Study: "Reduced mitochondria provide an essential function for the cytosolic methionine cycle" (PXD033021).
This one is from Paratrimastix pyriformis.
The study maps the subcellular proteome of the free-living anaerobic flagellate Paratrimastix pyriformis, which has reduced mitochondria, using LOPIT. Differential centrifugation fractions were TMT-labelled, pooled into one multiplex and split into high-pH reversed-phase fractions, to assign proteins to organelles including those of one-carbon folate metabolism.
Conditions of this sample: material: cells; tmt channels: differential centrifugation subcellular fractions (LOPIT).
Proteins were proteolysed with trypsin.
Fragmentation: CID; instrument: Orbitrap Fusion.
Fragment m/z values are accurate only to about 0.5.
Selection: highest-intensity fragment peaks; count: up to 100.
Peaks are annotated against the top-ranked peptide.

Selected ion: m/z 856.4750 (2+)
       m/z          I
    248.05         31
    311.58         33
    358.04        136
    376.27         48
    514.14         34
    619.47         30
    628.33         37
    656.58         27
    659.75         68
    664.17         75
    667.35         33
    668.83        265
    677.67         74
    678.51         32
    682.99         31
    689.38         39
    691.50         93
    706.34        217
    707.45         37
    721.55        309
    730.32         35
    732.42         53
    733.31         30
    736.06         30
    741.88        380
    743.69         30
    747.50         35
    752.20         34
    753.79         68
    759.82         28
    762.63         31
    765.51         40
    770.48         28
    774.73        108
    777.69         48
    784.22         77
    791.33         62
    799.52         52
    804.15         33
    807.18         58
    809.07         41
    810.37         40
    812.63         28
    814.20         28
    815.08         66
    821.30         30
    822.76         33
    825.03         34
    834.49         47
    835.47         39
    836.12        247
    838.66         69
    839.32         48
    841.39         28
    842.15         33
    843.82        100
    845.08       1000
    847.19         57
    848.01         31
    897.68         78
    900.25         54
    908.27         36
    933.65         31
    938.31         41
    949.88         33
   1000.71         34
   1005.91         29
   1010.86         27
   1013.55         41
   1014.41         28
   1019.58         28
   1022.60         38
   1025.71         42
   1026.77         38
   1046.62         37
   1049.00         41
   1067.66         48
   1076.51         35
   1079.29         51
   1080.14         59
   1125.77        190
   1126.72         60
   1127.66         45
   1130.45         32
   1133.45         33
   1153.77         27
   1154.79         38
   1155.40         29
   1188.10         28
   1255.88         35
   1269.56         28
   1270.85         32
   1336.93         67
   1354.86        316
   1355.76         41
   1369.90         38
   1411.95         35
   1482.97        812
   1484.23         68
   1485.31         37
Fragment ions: y4 at 358.04 | b7 at 897.68 | b11 at 1354.86 | b13 +GA at 1482.97 | b11 isotope at 1355.76
Peptide call: [TMT6plex]-GLAALELEQTVGAPN 99%
Modifications: a TMT 6/10/11-plex tag on the N-terminus | Formula: C72[13C]4H127N18[15N]O25 | Cleavages seen: 3 of 14 | Protein's organism: Paratrimastix pyriformis | Neutral mass: 1710.935 Da | Residues the ladder does not order: G1-L7, E8-V11, G12-A13, P14-N15